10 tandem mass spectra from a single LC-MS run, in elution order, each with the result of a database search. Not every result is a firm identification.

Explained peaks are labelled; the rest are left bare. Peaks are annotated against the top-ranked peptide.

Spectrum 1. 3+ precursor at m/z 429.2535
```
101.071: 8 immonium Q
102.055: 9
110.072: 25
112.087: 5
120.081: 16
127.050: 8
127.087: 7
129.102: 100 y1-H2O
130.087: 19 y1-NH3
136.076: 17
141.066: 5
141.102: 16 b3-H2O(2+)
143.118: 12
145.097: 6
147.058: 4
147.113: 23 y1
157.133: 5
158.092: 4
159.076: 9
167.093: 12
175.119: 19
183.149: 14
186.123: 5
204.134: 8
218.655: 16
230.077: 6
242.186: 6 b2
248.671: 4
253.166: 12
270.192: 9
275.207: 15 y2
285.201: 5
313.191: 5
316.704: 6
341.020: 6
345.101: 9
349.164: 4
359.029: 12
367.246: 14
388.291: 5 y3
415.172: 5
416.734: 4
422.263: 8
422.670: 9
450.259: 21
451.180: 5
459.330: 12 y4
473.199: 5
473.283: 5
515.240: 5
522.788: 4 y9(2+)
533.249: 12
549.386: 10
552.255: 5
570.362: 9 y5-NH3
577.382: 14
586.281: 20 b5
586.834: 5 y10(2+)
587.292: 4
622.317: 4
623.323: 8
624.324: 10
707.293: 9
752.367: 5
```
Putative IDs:
1) LKGDD(cam)LQAIKK, probability 35%
2) LKGD(cam)DLQAIKK, probability 35%
Too few site-determining ions to place the modification firmly.

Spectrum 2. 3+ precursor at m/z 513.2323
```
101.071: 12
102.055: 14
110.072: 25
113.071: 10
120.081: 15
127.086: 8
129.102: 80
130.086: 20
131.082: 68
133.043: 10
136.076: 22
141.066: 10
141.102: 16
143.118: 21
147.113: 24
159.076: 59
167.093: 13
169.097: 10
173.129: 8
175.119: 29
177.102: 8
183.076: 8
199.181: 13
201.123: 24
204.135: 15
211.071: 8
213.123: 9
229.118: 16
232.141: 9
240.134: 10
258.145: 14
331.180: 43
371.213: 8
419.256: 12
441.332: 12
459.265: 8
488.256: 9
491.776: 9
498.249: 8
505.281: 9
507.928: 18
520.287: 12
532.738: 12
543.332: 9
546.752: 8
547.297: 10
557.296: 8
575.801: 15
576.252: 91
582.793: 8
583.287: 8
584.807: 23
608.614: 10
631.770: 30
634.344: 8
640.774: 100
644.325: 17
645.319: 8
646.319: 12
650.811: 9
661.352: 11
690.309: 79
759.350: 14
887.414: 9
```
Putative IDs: no confident match

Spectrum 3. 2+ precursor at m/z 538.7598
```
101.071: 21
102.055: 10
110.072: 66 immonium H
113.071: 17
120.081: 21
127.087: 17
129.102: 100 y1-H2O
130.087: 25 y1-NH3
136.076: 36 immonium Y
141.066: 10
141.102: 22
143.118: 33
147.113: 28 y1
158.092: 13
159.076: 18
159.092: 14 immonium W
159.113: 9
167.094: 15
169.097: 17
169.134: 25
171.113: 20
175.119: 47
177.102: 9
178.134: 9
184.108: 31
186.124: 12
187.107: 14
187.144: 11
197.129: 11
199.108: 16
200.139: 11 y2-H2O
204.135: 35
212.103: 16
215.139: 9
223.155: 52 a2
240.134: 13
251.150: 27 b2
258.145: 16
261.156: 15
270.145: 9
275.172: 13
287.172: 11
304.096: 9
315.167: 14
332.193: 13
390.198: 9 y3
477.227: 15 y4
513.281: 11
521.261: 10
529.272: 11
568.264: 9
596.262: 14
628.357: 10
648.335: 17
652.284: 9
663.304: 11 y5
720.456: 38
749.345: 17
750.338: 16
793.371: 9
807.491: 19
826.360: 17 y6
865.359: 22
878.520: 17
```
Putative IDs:
1) HIYWSD(cam)AK, probability 60%
2) HIYWSDAK(cam), probability 5%
Too few site-determining ions to place the modification firmly.

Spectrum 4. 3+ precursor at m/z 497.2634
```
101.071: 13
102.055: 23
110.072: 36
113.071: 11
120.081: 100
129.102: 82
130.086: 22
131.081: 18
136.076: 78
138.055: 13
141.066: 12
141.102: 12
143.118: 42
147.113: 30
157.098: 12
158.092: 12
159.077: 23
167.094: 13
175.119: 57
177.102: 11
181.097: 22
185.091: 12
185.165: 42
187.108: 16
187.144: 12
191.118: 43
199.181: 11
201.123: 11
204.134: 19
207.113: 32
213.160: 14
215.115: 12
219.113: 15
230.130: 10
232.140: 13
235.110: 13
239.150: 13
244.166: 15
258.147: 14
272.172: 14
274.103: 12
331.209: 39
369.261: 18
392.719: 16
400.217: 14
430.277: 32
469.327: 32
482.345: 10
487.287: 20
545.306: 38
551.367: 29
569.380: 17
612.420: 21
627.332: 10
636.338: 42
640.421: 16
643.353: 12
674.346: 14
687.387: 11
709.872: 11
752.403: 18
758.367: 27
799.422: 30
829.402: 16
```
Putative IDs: no confident match

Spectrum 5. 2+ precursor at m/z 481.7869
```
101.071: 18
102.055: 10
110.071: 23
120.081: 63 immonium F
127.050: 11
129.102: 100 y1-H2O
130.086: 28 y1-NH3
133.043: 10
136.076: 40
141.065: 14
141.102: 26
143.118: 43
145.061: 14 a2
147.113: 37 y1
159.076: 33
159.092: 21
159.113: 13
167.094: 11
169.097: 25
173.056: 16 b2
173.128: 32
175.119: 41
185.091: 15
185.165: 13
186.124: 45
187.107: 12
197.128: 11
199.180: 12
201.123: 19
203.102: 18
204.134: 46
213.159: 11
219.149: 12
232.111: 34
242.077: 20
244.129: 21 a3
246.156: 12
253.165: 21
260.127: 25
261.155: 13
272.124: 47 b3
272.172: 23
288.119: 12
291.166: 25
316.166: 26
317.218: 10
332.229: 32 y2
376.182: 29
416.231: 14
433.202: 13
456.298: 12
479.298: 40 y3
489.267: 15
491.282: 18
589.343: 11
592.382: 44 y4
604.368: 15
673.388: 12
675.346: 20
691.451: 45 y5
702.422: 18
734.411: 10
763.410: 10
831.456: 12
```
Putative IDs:
1) DGVVLFK(cam)K, probability 65%
2) DGVVLFKK(cam), probability 10%
Too few site-determining ions to place the modification firmly.

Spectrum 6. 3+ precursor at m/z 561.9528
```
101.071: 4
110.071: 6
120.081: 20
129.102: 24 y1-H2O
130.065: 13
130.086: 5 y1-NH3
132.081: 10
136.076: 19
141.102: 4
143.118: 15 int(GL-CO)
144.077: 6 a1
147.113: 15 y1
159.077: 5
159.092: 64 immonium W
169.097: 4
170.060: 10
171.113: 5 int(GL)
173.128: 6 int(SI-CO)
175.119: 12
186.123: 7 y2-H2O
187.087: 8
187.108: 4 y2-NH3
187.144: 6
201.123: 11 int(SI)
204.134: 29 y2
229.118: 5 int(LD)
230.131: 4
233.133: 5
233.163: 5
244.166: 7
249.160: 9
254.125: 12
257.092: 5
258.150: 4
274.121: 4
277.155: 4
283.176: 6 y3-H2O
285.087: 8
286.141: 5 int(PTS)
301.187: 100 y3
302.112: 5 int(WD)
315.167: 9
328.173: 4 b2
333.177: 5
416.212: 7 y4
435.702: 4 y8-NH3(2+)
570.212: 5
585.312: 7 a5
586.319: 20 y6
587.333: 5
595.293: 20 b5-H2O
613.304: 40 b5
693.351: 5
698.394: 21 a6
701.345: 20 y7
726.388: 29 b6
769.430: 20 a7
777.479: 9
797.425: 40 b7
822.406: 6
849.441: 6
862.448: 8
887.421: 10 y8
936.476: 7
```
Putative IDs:
1) (cam)-NRPTSIAWDGLDPGK, probability 70%

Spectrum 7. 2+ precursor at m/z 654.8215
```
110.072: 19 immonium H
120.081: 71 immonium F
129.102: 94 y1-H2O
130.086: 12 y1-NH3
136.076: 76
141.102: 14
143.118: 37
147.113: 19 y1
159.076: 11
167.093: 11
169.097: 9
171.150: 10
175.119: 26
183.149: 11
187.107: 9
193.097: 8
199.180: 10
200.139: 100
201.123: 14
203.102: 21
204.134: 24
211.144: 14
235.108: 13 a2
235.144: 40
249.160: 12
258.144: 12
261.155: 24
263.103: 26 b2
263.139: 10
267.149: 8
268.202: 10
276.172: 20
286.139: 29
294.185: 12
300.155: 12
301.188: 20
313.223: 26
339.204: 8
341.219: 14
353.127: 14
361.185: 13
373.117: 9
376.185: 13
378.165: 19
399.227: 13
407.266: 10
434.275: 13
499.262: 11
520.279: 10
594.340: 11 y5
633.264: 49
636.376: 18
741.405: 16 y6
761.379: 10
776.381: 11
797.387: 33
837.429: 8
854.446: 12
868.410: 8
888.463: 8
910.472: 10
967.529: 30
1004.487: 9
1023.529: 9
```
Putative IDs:
1) FDASFFGVH(cam)PK, probability 30%
2) FDASFFGVHPK(cam), probability 5%
Too few site-determining ions to place the modification firmly.

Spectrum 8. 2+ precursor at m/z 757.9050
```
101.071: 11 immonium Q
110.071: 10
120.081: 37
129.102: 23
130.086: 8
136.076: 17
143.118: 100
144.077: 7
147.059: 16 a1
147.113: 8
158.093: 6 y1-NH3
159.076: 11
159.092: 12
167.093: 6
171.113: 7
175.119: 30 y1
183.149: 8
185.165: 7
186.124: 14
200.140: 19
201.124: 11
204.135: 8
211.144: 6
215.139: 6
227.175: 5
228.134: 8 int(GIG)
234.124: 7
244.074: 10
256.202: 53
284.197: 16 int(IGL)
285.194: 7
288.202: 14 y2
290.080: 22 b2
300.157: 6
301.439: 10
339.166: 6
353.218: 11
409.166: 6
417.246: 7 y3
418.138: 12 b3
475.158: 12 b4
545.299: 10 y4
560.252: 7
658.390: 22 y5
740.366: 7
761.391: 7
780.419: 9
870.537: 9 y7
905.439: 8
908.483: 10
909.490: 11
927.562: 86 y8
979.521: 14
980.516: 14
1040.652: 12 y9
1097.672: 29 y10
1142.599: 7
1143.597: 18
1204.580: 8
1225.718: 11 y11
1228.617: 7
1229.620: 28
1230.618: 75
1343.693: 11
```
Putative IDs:
1) (carb)-MDQGIGLVLQELR, probability 85%
Molecular formula: C64H111N19O21S | Calculated monoisotopic mass: 1513.7923 Da | Intensity explained: 33% | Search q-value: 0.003

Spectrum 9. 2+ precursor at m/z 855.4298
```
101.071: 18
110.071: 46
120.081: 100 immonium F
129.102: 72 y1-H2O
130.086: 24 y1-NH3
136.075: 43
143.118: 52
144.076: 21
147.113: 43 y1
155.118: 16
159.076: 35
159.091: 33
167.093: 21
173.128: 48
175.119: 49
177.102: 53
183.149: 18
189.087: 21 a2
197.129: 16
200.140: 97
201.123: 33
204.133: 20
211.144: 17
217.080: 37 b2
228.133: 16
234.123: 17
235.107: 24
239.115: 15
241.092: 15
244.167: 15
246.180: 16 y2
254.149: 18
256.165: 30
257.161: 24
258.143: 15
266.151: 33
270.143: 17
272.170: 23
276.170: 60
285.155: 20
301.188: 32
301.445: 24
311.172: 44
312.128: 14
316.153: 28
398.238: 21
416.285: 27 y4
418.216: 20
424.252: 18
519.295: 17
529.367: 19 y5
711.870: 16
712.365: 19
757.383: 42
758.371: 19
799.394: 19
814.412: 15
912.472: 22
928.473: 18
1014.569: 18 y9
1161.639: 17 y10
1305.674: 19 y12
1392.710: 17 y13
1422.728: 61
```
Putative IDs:
1) SETSGSFED(cam)ALLGIVK, probability 35%
2) SETSGSFE(cam)DALLGIVK, probability 35%
Too few site-determining ions to place the modification firmly.

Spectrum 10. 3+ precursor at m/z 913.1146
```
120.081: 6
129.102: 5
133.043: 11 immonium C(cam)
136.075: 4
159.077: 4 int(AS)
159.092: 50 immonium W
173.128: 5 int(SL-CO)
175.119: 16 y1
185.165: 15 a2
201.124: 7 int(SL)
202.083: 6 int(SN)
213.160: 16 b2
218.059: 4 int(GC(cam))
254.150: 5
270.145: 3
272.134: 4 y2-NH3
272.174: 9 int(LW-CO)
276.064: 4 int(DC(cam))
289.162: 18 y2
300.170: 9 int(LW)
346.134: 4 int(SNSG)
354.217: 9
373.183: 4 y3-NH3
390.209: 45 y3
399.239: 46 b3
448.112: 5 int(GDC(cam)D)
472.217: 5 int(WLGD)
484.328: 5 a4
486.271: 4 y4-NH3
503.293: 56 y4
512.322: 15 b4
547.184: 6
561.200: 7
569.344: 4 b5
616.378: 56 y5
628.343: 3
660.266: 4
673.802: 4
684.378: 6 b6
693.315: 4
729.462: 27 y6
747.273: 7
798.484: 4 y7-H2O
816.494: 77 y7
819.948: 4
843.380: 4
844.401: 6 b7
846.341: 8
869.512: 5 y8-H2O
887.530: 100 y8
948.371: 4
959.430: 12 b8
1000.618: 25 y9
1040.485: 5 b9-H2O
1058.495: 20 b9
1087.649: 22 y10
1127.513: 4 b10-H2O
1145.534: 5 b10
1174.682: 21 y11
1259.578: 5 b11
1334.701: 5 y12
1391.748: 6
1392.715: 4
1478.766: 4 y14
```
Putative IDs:
1) VLWLGDC(cam)DVSNSGC(cam)SSLASLLLTNR, probability 75%

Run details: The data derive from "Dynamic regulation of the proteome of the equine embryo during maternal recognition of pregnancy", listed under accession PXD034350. The sample was prepared from Equus caballus. The study examines how the proteome and transcriptome of the equine embryo change during maternal recognition of pregnancy. Embryos were collected by uterine flushing from mares on days 10 to 13 after ovulation, and proteins were compared mainly between small (≤5 mm) and large (≥7 mm) embryos. Recorded for this sample: material: embryo (conceptus). Digestion enzyme: trypsin. Spectra from Q Exactive HF, fragmentation method HCD.